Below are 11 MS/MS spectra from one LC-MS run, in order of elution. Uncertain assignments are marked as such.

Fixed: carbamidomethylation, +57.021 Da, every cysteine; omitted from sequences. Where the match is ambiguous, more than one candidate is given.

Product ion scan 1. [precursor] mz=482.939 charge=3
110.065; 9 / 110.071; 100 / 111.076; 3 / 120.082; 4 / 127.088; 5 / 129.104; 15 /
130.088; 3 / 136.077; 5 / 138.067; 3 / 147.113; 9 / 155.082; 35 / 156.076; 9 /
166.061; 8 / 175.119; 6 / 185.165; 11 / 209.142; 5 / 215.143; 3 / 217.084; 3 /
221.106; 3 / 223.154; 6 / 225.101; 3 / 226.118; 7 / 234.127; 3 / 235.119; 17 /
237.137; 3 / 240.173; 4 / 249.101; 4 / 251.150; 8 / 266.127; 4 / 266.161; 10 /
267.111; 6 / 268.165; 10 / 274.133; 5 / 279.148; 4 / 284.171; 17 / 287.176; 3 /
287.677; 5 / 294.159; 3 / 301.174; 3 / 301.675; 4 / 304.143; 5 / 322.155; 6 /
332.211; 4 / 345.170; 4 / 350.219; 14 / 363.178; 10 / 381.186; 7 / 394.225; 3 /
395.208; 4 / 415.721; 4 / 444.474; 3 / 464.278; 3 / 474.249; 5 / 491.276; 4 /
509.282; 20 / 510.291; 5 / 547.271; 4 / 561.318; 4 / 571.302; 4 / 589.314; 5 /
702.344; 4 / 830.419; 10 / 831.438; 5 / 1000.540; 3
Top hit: VIHPGLPSHPQHK (confidence 99%)
Modifications: none
Protein: Cystathionine gamma-lyase (CSKR_101598, A0A8T1M4K3)
Observed mass: 1445.795 Da
Marked peaks: {"110.071": "Imm-H", "111.076": "Imm-H+i", "130.088": "y1-NH3", "147.113": "y1", "185.165": "a2", "266.161": "y2-H2O", "268.165": "int. PGL", "284.171": "y2", "332.211": "b3-H2O", "350.219": "b3", "363.178": "int. HPQ", "395.208": "y3-NH3", "415.721": "y7²⁺", "509.282": "y4", "830.419": "y7", "1000.540": "y9"}

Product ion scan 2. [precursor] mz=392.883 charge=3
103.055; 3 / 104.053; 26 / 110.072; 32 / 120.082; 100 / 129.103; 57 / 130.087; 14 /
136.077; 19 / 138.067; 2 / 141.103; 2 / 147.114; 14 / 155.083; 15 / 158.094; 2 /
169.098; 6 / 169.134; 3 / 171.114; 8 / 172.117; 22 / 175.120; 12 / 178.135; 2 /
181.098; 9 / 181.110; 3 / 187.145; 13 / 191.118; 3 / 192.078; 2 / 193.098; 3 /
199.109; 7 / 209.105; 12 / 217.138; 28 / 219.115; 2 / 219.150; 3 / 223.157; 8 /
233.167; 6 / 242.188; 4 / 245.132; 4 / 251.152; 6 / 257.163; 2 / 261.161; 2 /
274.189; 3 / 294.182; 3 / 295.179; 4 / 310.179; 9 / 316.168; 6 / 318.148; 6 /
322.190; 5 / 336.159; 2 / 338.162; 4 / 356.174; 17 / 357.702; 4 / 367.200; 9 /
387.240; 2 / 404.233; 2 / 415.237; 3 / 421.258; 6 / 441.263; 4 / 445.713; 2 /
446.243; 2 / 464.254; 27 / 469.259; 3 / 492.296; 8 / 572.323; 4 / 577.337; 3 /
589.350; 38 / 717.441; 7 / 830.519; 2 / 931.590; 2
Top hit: MIFAHIPGYK (confidence 99%)
Modifications: none
Protein: Cytochrome b-c1 complex subunit 10 (CLF_112976, G7YXD8)
Observed mass: 1175.627 Da
Marked peaks: {"104.053": "Imm-M", "110.072": "Imm-H", "120.082": "Imm-F", "129.103": "y1-H2O", "130.087": "y1-NH3", "136.077": "Imm-Y", "147.114": "y1", "155.083": "int. PG", "181.110": "int. AH-CO", "191.118": "int. FA-CO", "209.105": "int. AH", "217.138": "a2", "219.115": "int. FA", "223.157": "int. HI-CO", "233.167": "int. IF-CO", "245.132": "b2", "251.152": "int. HI", "261.161": "int. IF", "310.179": "y2", "318.148": "int. PGY", "322.190": "int. AHI", "356.174": "int. FAH", "357.702": "y6²⁺", "367.200": "y3", "446.243": "y4-H2O", "464.254": "y4", "469.259": "int. IFAH", "577.337": "y5"}

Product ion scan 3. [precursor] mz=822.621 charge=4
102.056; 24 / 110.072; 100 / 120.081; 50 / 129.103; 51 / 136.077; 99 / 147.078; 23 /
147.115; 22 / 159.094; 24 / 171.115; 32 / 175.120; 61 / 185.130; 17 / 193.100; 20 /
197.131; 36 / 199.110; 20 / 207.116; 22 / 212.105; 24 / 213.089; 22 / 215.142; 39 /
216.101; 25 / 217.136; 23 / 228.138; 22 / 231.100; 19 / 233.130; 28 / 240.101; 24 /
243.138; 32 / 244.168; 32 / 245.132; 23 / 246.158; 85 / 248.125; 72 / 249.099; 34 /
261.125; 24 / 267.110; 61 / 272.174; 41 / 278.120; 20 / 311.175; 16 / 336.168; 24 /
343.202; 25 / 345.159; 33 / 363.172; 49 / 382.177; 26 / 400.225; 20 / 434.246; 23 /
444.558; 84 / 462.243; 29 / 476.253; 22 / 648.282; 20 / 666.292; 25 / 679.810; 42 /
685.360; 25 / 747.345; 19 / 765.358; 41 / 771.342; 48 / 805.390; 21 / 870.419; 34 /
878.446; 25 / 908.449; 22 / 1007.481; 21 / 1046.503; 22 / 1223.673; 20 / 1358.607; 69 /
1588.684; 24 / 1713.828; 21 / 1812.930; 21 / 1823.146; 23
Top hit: EHPGGSTVLEEQSGGYATEPFEDVGHSEDAR (confidence 90%)
Modifications: none
Observed mass: 3286.455 Da
Marked peaks: {"102.056": "a1", "110.072": "Imm-H", "120.081": "Imm-F", "136.077": "Imm-Y", "175.120": "y1", "212.105": "int. PGG", "213.089": "int. TE-H2O", "215.142": "int. LE-CO", "216.101": "int. QS", "217.136": "int. PF-CO", "231.100": "int. TE", "243.138": "int. LE", "245.132": "int. PF", "246.158": "y2", "249.099": "b2-H2O", "267.110": "b2", "336.168": "a3", "648.282": "b7-H2O", "666.292": "b7", "679.810": "y12²⁺", "747.345": "b8-H2O", "765.358": "b8", "771.342": "y7", "870.419": "y8", "878.446": "b9", "1007.481": "b10", "1358.607": "y12", "1588.684": "y14"}

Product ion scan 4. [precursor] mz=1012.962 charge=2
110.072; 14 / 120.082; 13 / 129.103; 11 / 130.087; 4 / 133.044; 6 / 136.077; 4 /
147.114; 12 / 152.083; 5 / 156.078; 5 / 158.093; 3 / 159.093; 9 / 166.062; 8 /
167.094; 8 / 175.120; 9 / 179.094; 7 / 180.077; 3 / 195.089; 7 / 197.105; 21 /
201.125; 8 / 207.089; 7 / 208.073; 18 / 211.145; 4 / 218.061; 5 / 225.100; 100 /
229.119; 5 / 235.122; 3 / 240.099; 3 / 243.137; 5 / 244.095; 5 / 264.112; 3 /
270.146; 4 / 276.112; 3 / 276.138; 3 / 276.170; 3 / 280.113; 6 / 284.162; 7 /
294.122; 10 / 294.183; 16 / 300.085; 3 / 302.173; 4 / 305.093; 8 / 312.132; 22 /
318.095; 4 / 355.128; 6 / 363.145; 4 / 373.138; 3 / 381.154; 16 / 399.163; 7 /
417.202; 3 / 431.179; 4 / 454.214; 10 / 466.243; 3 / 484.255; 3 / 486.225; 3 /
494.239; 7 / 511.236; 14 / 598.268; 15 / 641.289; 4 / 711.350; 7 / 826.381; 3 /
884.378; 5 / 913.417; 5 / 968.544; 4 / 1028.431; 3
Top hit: SHSSLEQDIDSDLSGCFK (confidence 99%)
Modifications: only the fixed ones
Protein: Annexin (CLF_101908, G7Y6U9)
Observed mass: 2023.909 Da
Marked peaks: {"110.072": "Imm-H", "120.082": "Imm-F", "129.103": "y1-H2O", "130.087": "y1-NH3", "133.044": "Imm-C(cam)", "147.114": "y1", "197.105": "a2", "201.125": "int. SL", "207.089": "b2-H2O", "218.061": "int. GC", "225.100": "b2", "229.119": "int. DI", "243.137": "int. LE", "244.095": "int. QD", "276.170": "y2-H2O", "294.122": "b3-H2O", "294.183": "y2", "300.085": "int. DSD-H2O", "305.093": "int. SGC", "312.132": "b3", "318.095": "int. DSD", "355.128": "int. EQD-H2O", "373.138": "int. EQD", "381.154": "b4-H2O", "399.163": "b4", "417.202": "int. SSLE", "431.179": "int. DIDS", "454.214": "y3", "486.225": "int. LEQD", "494.239": "b5-H2O", "511.236": "y4", "598.268": "y5", "641.289": "b6", "711.350": "y6", "826.381": "y7", "884.378": "b8", "913.417": "y8", "1028.431": "y9"}

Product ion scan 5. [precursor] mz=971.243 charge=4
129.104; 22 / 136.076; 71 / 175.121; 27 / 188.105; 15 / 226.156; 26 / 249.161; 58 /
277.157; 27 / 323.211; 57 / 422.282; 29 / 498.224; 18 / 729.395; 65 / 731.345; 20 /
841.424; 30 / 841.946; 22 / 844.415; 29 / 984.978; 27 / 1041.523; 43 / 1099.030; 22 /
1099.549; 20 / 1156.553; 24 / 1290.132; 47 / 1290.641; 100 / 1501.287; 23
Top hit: IYNTEFNPPKVPGLDDITGEPLVQREDDQPETVR (confidence 90%)
Modifications: none
Observed mass: 3880.943 Da
Marked peaks: {"136.076": "Imm-Y", "175.121": "y1", "226.156": "int. PK", "249.161": "a2", "277.157": "b2", "729.395": "y6", "841.424": "y14²⁺", "844.415": "y7", "984.978": "y17²⁺", "1041.523": "y18²⁺", "1099.030": "y19²⁺", "1156.553": "y20²⁺", "1290.132": "y23²⁺", "1290.641": "y23²⁺+i"}

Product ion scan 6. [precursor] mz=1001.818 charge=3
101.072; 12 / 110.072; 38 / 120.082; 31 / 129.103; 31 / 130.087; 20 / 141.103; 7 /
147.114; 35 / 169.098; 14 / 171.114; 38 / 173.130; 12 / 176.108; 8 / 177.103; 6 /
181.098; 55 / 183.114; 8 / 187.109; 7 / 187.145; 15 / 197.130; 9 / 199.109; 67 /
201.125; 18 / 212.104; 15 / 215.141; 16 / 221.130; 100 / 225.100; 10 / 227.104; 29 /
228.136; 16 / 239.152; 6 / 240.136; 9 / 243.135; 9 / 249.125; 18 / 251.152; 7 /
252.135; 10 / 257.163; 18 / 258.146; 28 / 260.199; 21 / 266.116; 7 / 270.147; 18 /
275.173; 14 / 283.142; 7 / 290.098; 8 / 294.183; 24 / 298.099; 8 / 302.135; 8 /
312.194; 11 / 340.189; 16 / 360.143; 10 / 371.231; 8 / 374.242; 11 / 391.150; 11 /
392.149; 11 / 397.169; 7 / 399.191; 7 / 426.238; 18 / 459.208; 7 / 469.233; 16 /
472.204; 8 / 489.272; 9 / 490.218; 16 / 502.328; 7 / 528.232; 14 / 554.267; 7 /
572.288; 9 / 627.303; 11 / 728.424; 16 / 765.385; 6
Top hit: TFPTINPATEEVICHVQEGDFEDVQK (confidence 60%)
Observed mass: 3002.432 Da
Marked peaks: {"101.072": "Imm-Q", "110.072": "Imm-H", "120.082": "Imm-F", "129.103": "y1-H2O", "130.087": "y1-NH3", "147.114": "y1", "221.130": "a2", "249.125": "b2", "252.135": "int. PAT-H2O", "257.163": "y2-H2O", "258.146": "y2-NH3", "270.147": "int. PAT", "275.173": "y2", "283.142": "int. NPA", "294.183": "int. PTI-H2O", "302.135": "int. ATE", "312.194": "int. PTI", "360.143": "int. TEE", "374.242": "y3", "392.149": "int. DFE", "397.169": "int. CHV", "399.191": "int. PATE", "426.238": "int. PTIN", "472.204": "int. EDVQ", "489.272": "y4", "528.232": "int. PATEE", "627.303": "int. PATEEV", "765.385": "y6"}

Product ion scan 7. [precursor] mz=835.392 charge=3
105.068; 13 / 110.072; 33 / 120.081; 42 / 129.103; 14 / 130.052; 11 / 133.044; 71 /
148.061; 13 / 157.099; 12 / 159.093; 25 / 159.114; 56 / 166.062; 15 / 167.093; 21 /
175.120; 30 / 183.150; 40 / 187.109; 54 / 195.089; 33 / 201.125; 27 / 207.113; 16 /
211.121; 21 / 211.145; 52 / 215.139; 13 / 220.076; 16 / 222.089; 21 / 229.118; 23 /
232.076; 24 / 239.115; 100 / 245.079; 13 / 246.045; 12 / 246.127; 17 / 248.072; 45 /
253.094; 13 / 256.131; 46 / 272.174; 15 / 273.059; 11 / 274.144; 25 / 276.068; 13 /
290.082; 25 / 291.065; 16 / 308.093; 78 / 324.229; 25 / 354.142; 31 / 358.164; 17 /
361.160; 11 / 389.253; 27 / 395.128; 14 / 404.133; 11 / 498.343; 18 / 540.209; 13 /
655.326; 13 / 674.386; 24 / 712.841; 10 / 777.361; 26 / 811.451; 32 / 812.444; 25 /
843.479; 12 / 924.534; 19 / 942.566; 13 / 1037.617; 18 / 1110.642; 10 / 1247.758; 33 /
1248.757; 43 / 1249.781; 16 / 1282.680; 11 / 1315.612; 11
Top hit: THDADKDGKLDLDELVACLSCE (confidence 90%)
Modifications: only the fixed ones
Protein: Calcium binding protein (Q8MUB9)
Observed mass: 2503.154 Da
Marked peaks: {"110.072": "Imm-H", "130.052": "y1-H2O", "133.044": "Imm-C(cam)", "148.061": "y1", "211.121": "a2", "239.115": "b2", "290.082": "y2-H2O", "308.093": "y2", "354.142": "b3", "358.164": "int. LDE", "395.128": "y3", "540.209": "b5", "655.326": "b12²⁺", "712.841": "b13²⁺", "777.361": "b14²⁺"}

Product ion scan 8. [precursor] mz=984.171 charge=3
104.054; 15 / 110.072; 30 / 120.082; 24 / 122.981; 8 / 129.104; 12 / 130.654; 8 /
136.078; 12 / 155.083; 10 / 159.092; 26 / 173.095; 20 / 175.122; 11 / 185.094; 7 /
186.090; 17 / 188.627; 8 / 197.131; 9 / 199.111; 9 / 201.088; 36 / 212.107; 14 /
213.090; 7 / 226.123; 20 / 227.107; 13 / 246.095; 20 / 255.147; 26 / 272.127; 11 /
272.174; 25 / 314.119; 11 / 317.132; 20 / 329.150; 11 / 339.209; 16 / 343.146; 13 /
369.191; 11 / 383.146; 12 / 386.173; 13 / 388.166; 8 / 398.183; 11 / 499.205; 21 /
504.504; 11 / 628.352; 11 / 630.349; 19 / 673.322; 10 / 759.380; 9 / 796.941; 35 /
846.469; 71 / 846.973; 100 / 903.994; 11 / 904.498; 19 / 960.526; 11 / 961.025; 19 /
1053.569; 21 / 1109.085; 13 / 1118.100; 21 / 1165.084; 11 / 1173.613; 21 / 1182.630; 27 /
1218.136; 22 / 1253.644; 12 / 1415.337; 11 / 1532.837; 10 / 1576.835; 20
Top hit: EAMNAAEQWLDVPQLIRPEEMINPR (confidence 90%)
Modifications: none
Protein: Filamin (CLF_101494, G7Y5W0)
Observed mass: 2949.491 Da
Marked peaks: {"104.054": "Imm-M", "159.092": "Imm-W", "173.095": "a2", "175.122": "y1", "185.094": "y3-NH3²⁺", "201.088": "b2", "255.147": "y2-NH3", "272.127": "int. AAE", "272.174": "y2", "314.119": "b3-H2O", "317.132": "int. AMN", "329.150": "int. AEQ", "369.191": "y3-NH3", "386.173": "int. NAAE", "388.166": "int. AMNA", "499.205": "b5-H2O", "630.349": "y5", "759.380": "y6", "796.941": "y13²⁺", "846.469": "y14²⁺", "846.973": "y14²⁺+i", "903.994": "y15²⁺", "904.498": "y15²⁺+i", "960.526": "y16²⁺", "961.025": "y16²⁺+i", "1053.569": "y17²⁺", "1109.085": "y18-NH3²⁺", "1173.613": "y19-NH3²⁺"}

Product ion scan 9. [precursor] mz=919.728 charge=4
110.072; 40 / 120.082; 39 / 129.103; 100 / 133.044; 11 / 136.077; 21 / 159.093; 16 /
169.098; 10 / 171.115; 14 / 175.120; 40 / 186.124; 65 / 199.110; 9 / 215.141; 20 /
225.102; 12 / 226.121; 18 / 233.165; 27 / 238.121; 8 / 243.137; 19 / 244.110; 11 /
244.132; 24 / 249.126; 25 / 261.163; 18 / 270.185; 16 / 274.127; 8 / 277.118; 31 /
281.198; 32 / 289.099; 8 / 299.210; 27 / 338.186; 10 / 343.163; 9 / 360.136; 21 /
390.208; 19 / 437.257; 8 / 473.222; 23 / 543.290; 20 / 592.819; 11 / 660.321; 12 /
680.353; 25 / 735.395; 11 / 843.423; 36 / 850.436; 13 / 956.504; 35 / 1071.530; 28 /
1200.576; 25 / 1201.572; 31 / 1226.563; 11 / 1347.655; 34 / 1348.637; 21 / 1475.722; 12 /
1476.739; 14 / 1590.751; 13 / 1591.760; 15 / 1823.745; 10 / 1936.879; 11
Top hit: GKLFELCQAIVHSFPTGSIDKFEDIYGWVYR (confidence 90%)
Modifications: only the fixed ones
Observed mass: 3674.883 Da
Marked peaks: {"110.072": "Imm-H", "120.082": "Imm-F", "133.044": "Imm-C(cam)", "136.077": "Imm-Y", "159.093": "Imm-W", "169.098": "b2-NH3", "171.115": "int. PT-CO", "175.120": "y1", "186.124": "b2", "199.110": "int. PT", "215.141": "int. EL-CO", "225.102": "int. HS", "233.165": "int. LF-CO", "243.137": "int. EL", "244.110": "int. GW", "244.132": "int. DK", "249.126": "int. FE-CO", "261.163": "int. LF", "277.118": "int. FE", "281.198": "b3-H2O", "289.099": "int. CQ", "299.210": "b3", "338.186": "y2", "343.163": "int. PTGS", "360.136": "int. CQA", "390.208": "int. LFE", "437.257": "y3", "473.222": "int. LCQA", "680.353": "y5", "843.423": "y6", "956.504": "y7", "1071.530": "y8", "1200.576": "y9", "1201.572": "y9+i", "1347.655": "y10", "1475.722": "y11", "1476.739": "y11+i", "1590.751": "y12", "1591.760": "y12+i"}

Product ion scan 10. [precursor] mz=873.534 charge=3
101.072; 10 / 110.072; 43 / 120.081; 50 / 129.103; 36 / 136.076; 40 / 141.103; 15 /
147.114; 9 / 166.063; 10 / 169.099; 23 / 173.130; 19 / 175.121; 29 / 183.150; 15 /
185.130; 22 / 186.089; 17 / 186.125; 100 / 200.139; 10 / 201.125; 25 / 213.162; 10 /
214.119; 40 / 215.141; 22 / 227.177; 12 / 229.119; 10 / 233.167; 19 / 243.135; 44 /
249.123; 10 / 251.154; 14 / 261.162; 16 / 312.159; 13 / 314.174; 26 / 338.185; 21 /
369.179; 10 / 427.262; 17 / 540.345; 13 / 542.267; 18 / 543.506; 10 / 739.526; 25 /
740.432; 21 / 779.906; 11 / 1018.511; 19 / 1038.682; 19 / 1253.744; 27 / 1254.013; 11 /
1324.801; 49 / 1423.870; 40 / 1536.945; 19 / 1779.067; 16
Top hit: NVETVLAIELLVASQALDLLRPLK (confidence 90%)
Modifications: none
Observed mass: 2617.580 Da
Marked peaks: {"101.072": "Imm-Q", "129.103": "y1-H2O", "147.114": "y1", "186.125": "a2", "214.119": "b2", "314.174": "int. AIE", "739.526": "y6", "1038.682": "y9", "1253.744": "y11", "1324.801": "y12", "1423.870": "y13", "1536.945": "y14", "1779.067": "y16"}

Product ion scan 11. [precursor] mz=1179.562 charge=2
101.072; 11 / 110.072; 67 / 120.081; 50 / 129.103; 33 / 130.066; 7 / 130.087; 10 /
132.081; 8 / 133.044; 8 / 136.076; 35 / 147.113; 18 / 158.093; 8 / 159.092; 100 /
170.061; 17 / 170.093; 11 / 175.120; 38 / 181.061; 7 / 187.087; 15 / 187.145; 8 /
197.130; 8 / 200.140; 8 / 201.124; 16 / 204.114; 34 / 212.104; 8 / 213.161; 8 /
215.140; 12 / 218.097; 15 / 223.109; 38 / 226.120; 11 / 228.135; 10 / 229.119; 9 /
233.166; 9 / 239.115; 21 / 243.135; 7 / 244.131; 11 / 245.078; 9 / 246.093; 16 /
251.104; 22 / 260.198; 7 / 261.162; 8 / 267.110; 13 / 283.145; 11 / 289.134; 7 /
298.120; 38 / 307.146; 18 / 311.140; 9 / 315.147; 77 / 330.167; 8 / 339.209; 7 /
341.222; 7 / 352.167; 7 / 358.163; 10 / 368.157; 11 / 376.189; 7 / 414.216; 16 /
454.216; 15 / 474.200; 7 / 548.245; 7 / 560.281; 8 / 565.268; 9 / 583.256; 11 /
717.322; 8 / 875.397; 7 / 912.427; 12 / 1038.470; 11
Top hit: WQVLFDADDSGVITLDEFCK (confidence 90%)
Modifications: only the fixed ones
Protein: Tegument antigen (CLF_103886, G7YAJ7)
Observed mass: 2357.109 Da
Marked peaks: {"101.072": "Imm-Q", "120.081": "Imm-F", "129.103": "y1-H2O", "130.087": "y1-NH3", "133.044": "Imm-C(cam)", "147.113": "y1", "159.092": "Imm-W", "226.120": "int. SGV-H2O", "244.131": "int. SGV", "289.134": "y2-H2O", "298.120": "b2-NH3", "307.146": "y2", "315.147": "b2", "330.167": "int. TLD", "341.222": "int. QVL", "358.163": "int. LDE", "376.189": "int. LFD", "414.216": "b3", "454.216": "y3", "583.256": "y4", "912.427": "y7"}

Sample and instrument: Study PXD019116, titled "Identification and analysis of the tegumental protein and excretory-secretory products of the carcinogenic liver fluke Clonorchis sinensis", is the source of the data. Species in the dataset: Rattus norvegicus and Clonorchis sinensis. Proteome characterisation of adult Clonorchis sinensis liver flukes, a carcinogenic parasite, to find excretory-secretory products, tegument proteins and outer surface proteins. Three fractions were each analysed once: 6-h culture supernatant, sequentially extracted tegument, and surface-biotinylated proteins purified by streptavidin. Sample conditions: time: adult stage. Digestion was done with trypsin. These spectra were measured on LTQ Orbitrap Elite.